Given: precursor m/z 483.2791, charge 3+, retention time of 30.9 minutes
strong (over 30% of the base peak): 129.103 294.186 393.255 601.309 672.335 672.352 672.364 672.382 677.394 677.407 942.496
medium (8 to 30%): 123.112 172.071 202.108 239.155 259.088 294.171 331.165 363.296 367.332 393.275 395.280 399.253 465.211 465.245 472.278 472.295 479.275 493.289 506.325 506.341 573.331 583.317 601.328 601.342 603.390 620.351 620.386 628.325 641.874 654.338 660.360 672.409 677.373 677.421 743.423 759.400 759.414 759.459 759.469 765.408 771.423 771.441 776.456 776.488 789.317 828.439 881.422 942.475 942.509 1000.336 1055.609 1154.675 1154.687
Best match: KTLEEAVGNIVKF - 99%
PTMs: none
Calculated mass: 1446.8082 Da
Precursor mass error: +5.0 ppm
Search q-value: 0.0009
Taxon: Homo sapiens
Stretches of unproven order: T2-E4
Fragment annotation: {"y2+": 294.186, "y3+": 393.255, "y4+": 506.341, "y5+": 620.386, "y6+": 677.394, "y7+": 776.456, "y12++": 660.360, "b4+": 472.278, "b5+": 601.328, "b6+": 672.352, "b7+": 771.423, "b8+": 828.439, "b9+": 942.496, "b10+": 1055.609, "b11+": 1154.675, "b12++": 641.874, "y7-NH3+": 759.459, "b5-H2O+": 583.317, "b6-H2O+": 654.338, "a5+": 573.331, "a7+": 743.423}

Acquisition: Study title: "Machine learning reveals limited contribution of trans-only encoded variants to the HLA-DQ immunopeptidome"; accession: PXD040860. The sample comes from Homo sapiens. Conditions of this sample: run type: fraction series; strain: IHW09063; material: HLA-homozygous B lymphoblastoid cells; medium: RPMI with 15% fetal bovine serum and sodium pyruvate; extract: HLA-DQ-bound peptides (SPVL3 antibody affinity eluate); fraction: RP-HPLC fraction 23. The workflow contained no protease digestion step. The mass spectrometer was TripleTOF 5600.